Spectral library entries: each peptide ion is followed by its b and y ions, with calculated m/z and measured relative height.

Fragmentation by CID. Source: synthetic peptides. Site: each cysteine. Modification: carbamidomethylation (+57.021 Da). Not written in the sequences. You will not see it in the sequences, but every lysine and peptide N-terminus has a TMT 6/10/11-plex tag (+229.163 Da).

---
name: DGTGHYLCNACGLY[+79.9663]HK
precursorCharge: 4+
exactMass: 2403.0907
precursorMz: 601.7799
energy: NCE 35
mz: [257.171,345.197,349.177,362.838,376.276,378.686,386.517,402.219,430.709,435.228,463.739,477.875,487.251,503.266,513.335,515.570,543.754,560.288,567.266,569.924,579.272,615.611,624.287,634.618,636.294,659.806,668.300,676.948,687.308,697.347,716.309,739.821,756.364,768.332,772.851,824.874,854.383,860.410,869.448,926.470,946.389,973.494,1014.918,1086.500,1157.538]
i: [0.09,0.08,0.85,0.02,0.35,0.21,0.03,0.02,0.51,0.08,0.14,0.04,0.35,0.07,0.33,0.06,0.17,0.47,0.19,0.10,0.27,0.06,0.15,0.01,0.22,0.17,0.09,0.11,0.08,0.41,0.44,0.08,0.21,0.33,1.00,0.20,0.56,0.05,0.02,0.09,0.11,0.05,0.01,0.01,0.01]
ion: ["y2++","b1+","b5++","y6+++","y1+","y3++","y7+++","b2+","b6++","y4++","y5++","y9+++","b7++","b3+","y2+","y10+++","y6++","b4+","b8++","y11+++","y7++","y12+++","b9++","y13+++","y8++","b10++","y14+++","b15+++","y15+++","b5+","y9++","b11++","y3+","b12++","y10++","b13++","y11++","b6+","y4+","y5+","b14++","b7+","b15++","y6+","y7+"]

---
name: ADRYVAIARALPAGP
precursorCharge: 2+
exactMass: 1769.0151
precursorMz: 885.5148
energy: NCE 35
mz: [301.207,341.182,416.234,454.266,509.798,545.316,572.335,623.367,658.885,677.901,681.404,715.427,735.399,752.441,763.954,799.472,827.983,834.467,865.525,905.504,936.562,1018.588,1035.631,1089.625,1198.694,1354.795,1597.938]
i: [0.03,0.09,0.16,0.01,0.01,0.03,0.06,0.10,0.04,1.00,0.03,0.09,0.06,0.06,0.03,0.09,0.54,0.03,0.04,0.03,0.09,0.04,0.12,0.04,0.22,0.07,0.03]
ion: ["b1+","y4+","b2+","y5+","b7++","b8++","b3+","b9++","b10++","y13++","y7+","b11++","b4+","y8+","b12++","b13++","b14++","b5+","y9+","b6+","y10+","b7+","y11+","b8+","y12+","y13+","b13+"]

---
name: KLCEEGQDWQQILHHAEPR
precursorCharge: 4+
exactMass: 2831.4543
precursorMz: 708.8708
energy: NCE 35
mz: [272.172,373.688,401.214,430.775,472.251,495.296,550.802,559.818,572.285,587.428,588.328,609.310,614.831,652.358,700.512,742.058,746.369,787.744,802.911,811.423,854.437,857.924,859.453,860.543,866.940,886.788,922.445,930.969,972.537,986.967,989.585,1044.053,1100.596,1112.583]
i: [0.15,0.02,0.01,0.03,0.04,0.02,0.02,0.04,0.02,0.01,0.04,0.10,0.03,0.07,0.05,0.05,0.09,0.09,0.06,0.08,1.00,0.02,0.06,0.02,0.07,0.03,0.02,0.11,0.02,0.06,0.01,0.04,0.01,0.02]
ion: ["y2+","y6++","y3+","b3++","y4+","b4++","y9++","b5++","y14+++","b1+","b6++","y5+","y10++","b7++","b2+","b14+++","y6+","b15+++","b9++","b16+++","b17+++","y14++","y7+","b3+","b10++","b18+++","y15++","b11++","y8+","y16++","b4+","b13++","y9+","b14++"]

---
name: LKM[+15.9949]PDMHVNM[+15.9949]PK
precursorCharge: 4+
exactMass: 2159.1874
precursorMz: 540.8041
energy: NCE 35
mz: [237.168,367.707,376.276,443.247,472.804,473.328,476.270,514.284,530.317,551.291,563.296,595.838,620.364,664.367,713.901,734.407]
i: [0.07,0.07,0.11,0.21,0.14,1.00,0.18,0.46,0.54,0.57,0.36,0.11,0.07,0.39,0.18,0.14]
ion: ["y2++","y4++","y1+","b7+++","b4++","y2+","b8+++","b9+++","b5++","y7++","b10+++","b6++","y3+","b7++","b8++","y4+"]

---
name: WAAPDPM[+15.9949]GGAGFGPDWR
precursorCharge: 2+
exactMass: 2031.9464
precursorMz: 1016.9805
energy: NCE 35
mz: [361.198,416.250,487.287,558.324,630.299,770.403,834.389,962.448,1199.572,1263.557,1403.661,1475.637,1546.674,1617.711,1672.763]
i: [0.24,0.08,0.15,0.24,0.02,1.00,0.03,0.02,0.47,0.71,0.02,0.10,0.03,0.03,0.17]
ion: ["y2+","b1+","b2+","b3+","y5+","b5+","y7+","y9+","b10+","y12+","b12+","y14+","y15+","y16+","b15+"]